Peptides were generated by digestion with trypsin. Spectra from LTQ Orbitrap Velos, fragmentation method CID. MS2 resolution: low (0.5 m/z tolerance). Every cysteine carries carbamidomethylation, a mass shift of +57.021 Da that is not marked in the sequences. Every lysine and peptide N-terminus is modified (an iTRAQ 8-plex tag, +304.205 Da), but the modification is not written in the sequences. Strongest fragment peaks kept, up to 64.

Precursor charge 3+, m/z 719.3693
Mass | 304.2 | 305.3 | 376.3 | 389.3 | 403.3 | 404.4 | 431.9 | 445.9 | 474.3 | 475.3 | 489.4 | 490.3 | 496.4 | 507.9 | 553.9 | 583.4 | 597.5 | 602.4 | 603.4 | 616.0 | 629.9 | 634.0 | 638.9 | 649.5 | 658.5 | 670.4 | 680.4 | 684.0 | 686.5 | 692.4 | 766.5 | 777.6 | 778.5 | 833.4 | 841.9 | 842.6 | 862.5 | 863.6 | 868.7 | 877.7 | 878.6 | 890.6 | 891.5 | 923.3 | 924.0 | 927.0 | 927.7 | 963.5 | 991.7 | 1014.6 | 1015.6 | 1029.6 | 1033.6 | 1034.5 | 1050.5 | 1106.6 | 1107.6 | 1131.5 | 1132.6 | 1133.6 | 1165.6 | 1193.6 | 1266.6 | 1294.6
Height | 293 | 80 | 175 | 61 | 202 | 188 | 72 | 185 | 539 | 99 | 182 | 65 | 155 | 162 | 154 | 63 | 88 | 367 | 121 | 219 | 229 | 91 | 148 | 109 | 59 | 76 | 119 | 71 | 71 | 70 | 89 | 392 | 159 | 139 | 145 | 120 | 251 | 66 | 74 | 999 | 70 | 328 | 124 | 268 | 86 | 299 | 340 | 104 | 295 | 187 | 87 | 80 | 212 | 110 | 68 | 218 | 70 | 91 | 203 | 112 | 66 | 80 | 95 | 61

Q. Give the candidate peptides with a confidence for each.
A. ALCQITDSTM[+15.9949]LQAVER (almost certain, 99%)

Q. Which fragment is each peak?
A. 304.2 = y2; 403.3 = y3; 474.3 = y4; 602.4 = y5; 862.5 = y7; 431.9 = y7^2; 963.5 = y8; 1050.5 = y9; 1165.6 = y10; 583.4 = y10^2; 1266.6 = y11; 634.0 = y11^2; 376.3 = b1; 489.4 = b2; 649.5 = b3; 777.6 = b4; 389.3 = b4^2; 890.6 = b5; 445.9 = b5^2; 1106.6 = b7; 1193.6 = b8; 597.5 = b8^2; 1294.6 = b9; 841.9 = b12^2; 877.7 = b13^2; 927.0 = b14^2; 1033.6 = y9-NH3; 638.9 = b9-H2O^2; 868.7 = b13-H2O^2; 991.7 = b6 or b15^2; 475.3 = y4 isotope; 490.3 = b2 isotope; 603.4 = y5 isotope; 778.5 = b4 isotope; 863.6 = y7 isotope; 891.5 = b5 isotope; 1034.5 = y9-NH3 isotope; 1107.6 = b7 isotope

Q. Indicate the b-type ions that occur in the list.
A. b1, b2, b3, b4, b5, b7, b8, b9, b12, b13 and b14.

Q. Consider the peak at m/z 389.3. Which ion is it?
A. The ion observed at m/z 389.3 is b4^2. It represents the first 4 residues (ALCQ), charge 2+.

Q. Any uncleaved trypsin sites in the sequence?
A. None were missed.

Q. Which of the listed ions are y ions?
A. y2, y3, y4, y5, y7, y8, y9, y10 and y11.